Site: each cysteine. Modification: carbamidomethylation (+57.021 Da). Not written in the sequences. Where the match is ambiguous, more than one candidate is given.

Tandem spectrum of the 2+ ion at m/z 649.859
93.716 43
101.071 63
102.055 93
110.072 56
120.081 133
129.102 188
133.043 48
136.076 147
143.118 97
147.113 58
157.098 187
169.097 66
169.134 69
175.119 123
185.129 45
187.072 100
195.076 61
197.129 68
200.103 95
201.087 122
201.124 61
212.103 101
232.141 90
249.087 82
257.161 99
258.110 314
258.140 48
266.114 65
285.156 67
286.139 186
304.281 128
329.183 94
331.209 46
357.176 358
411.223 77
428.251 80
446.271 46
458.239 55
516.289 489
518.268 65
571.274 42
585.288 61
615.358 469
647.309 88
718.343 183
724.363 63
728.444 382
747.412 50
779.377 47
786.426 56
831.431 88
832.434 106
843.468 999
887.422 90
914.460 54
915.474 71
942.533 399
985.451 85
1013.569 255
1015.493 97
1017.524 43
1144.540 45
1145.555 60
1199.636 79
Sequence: VGEAVDIVGQVGR
P(correct): 0.99
Modified residues: none; Chemical formula: C55H95N17O19; Theoretical neutral mass: 1297.6990 Da; Share of listed intensity explained: 62%; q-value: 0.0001; From protein: Proteasome 26S regulatory subunit (TGGT1_313410, S7W860); Protein's organism: Toxoplasma gondii; Measured neutral mass: 1297.703 Da; Residues whose order the peaks leave open: G9-Q10
Interpreted peaks:
m/z 175.12: y1
m/z 232.14: y2
m/z 331.21: y3
m/z 516.29: y5
m/z 615.36: y6
m/z 728.44: y7
m/z 843.47: y8
m/z 942.53: y9
m/z 1013.57: y10
m/z 1199.64: y12
m/z 157.10: b2
m/z 286.14: b3
m/z 357.18: b4
m/z 571.27: b6
m/z 129.10: a2
m/z 258.14: a3
m/z 329.18: a4
m/z 187.07: int GE
m/z 201.09: int EA
m/z 258.11: int GEA
m/z 285.16: int VGQ
m/z 101.07: imm(Q)
m/z 102.06: imm(E)

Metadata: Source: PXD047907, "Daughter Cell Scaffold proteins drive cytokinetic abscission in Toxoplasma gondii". This one is from Toxoplasma gondii GT1. Sample conditions: material: tachyzoites. The protein sample was treated with trypsin for digestion. Which instrument? Q Exactive.